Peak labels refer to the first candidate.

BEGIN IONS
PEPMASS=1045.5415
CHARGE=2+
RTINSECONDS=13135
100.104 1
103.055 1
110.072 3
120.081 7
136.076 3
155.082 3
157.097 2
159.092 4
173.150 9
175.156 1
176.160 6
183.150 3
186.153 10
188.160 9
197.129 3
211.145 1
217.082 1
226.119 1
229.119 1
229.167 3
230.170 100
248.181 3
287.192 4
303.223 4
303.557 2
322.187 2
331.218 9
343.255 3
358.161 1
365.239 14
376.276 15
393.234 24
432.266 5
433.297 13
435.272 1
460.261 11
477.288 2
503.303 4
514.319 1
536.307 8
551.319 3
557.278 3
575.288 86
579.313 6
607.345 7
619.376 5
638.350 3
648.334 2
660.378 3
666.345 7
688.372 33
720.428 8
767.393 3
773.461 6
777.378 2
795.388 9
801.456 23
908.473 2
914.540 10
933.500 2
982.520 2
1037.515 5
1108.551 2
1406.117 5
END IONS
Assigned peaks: [(376.276, "y1"), (536.307, "y2"), (607.345, "y3"), (720.428, "y4"), (982.520, "y6"), (393.234, "b1"), (579.313, "b2"), (666.345, "b3"), (795.388, "b4"), (908.473, "b5"), (1037.515, "b6"), (1108.551, "b7"), (777.378, "b4-H2O"), (365.239, "a1"), (551.319, "a2"), (638.350, "a3"), (767.393, "a4"), (120.081, "Imm-F"), (136.076, "Imm-Y"), (159.092, "Imm-W"), (230.170, "tag ion")]
Proposed peptide: (tmt)-YWSEIEAFDLAC(cam)K(tmt) (very strong, 99%)
Molecular formula: C91[13C]8H146N18[15N]2O27S
Calculated monoisotopic mass: 2089.0596 Da
Intensity explained: 44%
Organism: Emiliania huxleyi
Precursor neutral mass: 2089.068 Da

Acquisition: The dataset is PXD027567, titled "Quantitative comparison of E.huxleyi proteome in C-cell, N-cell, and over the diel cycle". The biological material was derived from Emiliania huxleyi. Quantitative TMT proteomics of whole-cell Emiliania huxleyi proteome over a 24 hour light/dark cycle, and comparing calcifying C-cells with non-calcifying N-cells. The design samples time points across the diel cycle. The protease used was trypsin. Fragmentation: HCD; instrument: Q Exactive HF.